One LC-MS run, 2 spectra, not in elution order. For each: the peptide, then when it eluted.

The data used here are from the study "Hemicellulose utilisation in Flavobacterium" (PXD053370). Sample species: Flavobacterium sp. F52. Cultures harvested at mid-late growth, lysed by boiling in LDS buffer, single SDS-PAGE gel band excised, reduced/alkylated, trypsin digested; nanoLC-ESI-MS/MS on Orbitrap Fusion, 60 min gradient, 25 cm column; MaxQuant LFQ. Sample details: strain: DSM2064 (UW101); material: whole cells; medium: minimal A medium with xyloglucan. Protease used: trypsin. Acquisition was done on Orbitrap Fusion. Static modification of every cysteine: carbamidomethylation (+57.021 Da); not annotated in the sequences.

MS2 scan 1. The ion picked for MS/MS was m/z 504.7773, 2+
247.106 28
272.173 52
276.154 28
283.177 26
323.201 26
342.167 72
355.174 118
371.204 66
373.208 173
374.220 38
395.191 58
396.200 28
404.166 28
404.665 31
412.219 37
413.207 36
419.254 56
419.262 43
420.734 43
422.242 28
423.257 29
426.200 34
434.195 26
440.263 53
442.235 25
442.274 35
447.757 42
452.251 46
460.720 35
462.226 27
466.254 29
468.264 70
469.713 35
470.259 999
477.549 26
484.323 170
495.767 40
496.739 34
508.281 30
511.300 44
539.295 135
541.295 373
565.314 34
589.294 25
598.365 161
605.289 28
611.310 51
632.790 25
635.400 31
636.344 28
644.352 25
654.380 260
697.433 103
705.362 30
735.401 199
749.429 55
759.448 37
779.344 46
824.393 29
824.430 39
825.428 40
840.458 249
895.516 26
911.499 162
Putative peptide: PAWLAPPEK - almost certain
Peaks accounted for:
276.154 y(2)
355.174 b(3)
371.204 int. AWL
373.208 y(3)
395.191 int. APPE
412.219 y(7)-NH3++
420.734 y(7)++
440.263 a(4)
452.251 y(4)-H2O
468.264 b(4)
470.259 y(4)
495.767 parent-H2O++
511.300 a(5)
539.295 b(5)
541.295 y(5)
636.344 b(6)
654.380 y(6)
840.458 y(7)
911.499 y(8)
Eluted at 27.4 min

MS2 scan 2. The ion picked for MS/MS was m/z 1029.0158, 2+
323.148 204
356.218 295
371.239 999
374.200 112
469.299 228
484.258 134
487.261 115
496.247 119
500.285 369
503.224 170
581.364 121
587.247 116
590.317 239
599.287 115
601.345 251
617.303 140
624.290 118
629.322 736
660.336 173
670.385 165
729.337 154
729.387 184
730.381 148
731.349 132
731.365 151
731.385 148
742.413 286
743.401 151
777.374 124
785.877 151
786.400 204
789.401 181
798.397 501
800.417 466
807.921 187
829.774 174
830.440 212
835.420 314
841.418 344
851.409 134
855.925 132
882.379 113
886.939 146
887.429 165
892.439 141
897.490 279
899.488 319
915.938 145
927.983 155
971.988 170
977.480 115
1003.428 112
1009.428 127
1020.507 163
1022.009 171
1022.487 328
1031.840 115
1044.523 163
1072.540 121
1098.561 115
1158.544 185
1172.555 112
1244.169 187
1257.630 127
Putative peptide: IIELMEAVDN(+0.98)WIEEPVR - highly likely
Peaks accounted for:
356.218 b(3)
371.239 y(3)
469.299 b(4)
487.261 int. IELM
500.285 y(4)
629.322 y(5)
729.337 y(12)++
729.387 b(6)
742.413 y(6)
785.877 y(13)-H2O++
800.417 b(7)
851.409 y(14)++
899.488 b(8)
915.938 y(15)++
1020.507 parent-NH3++
1158.544 y(9)
1257.630 y(10)
Eluted at 46.2 min